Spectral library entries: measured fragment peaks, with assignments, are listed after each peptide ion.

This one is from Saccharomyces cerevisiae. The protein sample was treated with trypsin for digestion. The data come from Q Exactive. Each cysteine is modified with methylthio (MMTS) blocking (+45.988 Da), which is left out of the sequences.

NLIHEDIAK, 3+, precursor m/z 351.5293
73.085 / 2
74.061 / 2 [y1²⁺]
84.045 / 7 [imm. E-H2O]
84.081 / 39 [imm. K-NH3]
85.040 / 4
86.097 / 100 [imm. L/I]
87.056 / 14 [a1]
88.040 / 7 [imm. D]
97.486 / 1
98.024 / 3
101.060 / 4
101.071 / 1
101.108 / 1 [imm. K]
102.055 / 10 [imm. E]
104.053 / 1
110.024 / 3
110.072 / 19 [imm. H]
112.087 / 1
113.107 / 7
115.050 / 1
115.076 / 1
120.081 / 16
123.081 / 1
129.102 / 36 [y1-H2O]
130.086 / 22 [y1-NH3]
136.076 / 17
141.102 / 24
147.044 / 1
147.113 / 40 [y1]
155.118 / 6
157.134 / 5
166.061 / 8
166.086 / 8
175.119 / 3
183.113 / 7
187.144 / 2
197.128 / 3
199.180 / 7
200.139 / 21 [a2]
201.123 / 4 [y2-NH3]
211.107 / 2 [b2-NH3]
217.134 / 1
218.150 / 21 [y2]
223.156 / 1 [internal-IH-CO]
234.123 / 5
239.151 / 2
243.635 / 1
244.165 / 4
251.150 / 10 [internal-IH]
260.197 / 3
267.109 / 3 [internal-HE]
279.171 / 10
302.676 / 14
307.165 / 3
316.842 / 3
331.233 / 10 [y3]
338.674 / 3
340.181 / 1
344.650 / 1
356.684 / 40 [y6²⁺]
360.225 / 3
364.126 / 4 [internal-HED-H2O]
380.193 / 1 [internal-IHE]
382.135 / 10 [internal-HED]
398.182 / 1
404.221 / 4 [y7-H2O²⁺]
408.270 / 1
413.227 / 17 [y7²⁺]
418.219 / 1 [b7²⁺]
430.245 / 3
444.227 / 2
446.261 / 3 [y4]
458.243 / 1
467.224 / 3
495.220 / 10 [internal-IHED]
500.201 / 1
507.289 / 7
515.260 / 1
557.292 / 3 [y5-H2O]
566.257 / 6
575.302 / 13 [y5]
580.312 / 1
602.330 / 1
604.345 / 9
608.302 / 3
618.287 / 1
644.305 / 1
646.286 / 1
663.310 / 3
688.291 / 6
692.312 / 1
712.359 / 10 [y6]
How sure: 99%

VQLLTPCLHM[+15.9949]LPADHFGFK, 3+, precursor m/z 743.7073
159.076 / 2
159.091 / 2
171.113 / 3
173.128 / 3
175.119 / 9
180.102 / 16
183.113 / 2
183.149 / 7 [internal-LP-CO]
187.143 / 5 [internal-LT-CO]
194.081 / 11
197.128 / 10 [internal-LT-H2O]
199.181 / 11 [internal-LL-CO]
200.139 / 5 [a2]
201.123 / 4
211.107 / 32 [b2-NH3]
211.143 / 4 [internal-LP]
214.155 / 5 [internal-QL-CO]
215.139 / 5 [internal-LT]
226.118 / 3
227.175 / 13 [internal-LL]
228.134 / 100 [b2]
229.117 / 4
235.107 / 3
242.149 / 4 [internal-QL]
244.096 / 2
251.150 / 3 [internal-LH]
254.150 / 2
261.126 / 11 [internal-M[+15.9949]L]
261.154 / 3
263.139 / 12
270.108 / 3
277.084 / 3
285.135 / 2 [internal-HF]
294.181 / 4 [y2]
296.197 / 3
316.165 / 2
328.222 / 4 [internal-LLT]
334.184 / 3
341.217 / 27 [b3]
349.208 / 8
351.202 / 18 [y3]
360.142 / 3 [internal-PCL]
423.223 / 3
486.257 / 3
496.274 / 5
498.268 / 17 [y4]
580.235 / 4
597.327 / 14
635.327 / 22 [y5]
644.232 / 4 [internal-PCLHM[+15.9949]]
658.306 / 4 [y11²⁺]
669.329 / 3
670.413 / 4
683.339 / 4
693.317 / 4
698.406 / 13
710.410 / 5
723.352 / 12
750.352 / 4 [y6]
757.313 / 5 [internal-PCLHM[+15.9949]L]
772.335 / 3
794.378 / 4
797.391 / 5
805.885 / 10 [y14-CH4SO²⁺]
806.379 / 17
824.443 / 9
836.434 / 3
837.877 / 19 [y14²⁺]
838.880 / 20
845.444 / 5
849.438 / 3
856.905 / 5
858.421 / 9
888.415 / 9 [y15²⁺]
888.906 / 5
892.471 / 3
900.440 / 3 [y8-H2O]
901.447 / 4 [y8-H2O M+1]
905.467 / 3
914.466 / 3 [b8]
918.442 / 51 [y8]
921.469 / 4
938.487 / 24
951.471 / 9
960.500 / 3
969.488 / 10 [y17-CH4SO²⁺]
971.450 / 5
974.469 / 3
1001.490 / 4 [y17²⁺]
1031.523 / 33 [y9]
1033.520 / 4 [b9-H2O]
1034.551 / 4
1051.568 / 11
1067.640 / 9
1114.565 / 15 [y10-CH4SO]
1178.568 / 24 [y10]
1226.590 / 17
1251.622 / 10 [y11-CH4SO]
1315.631 / 9 [y11]
1367.639 / 3
How sure: 99%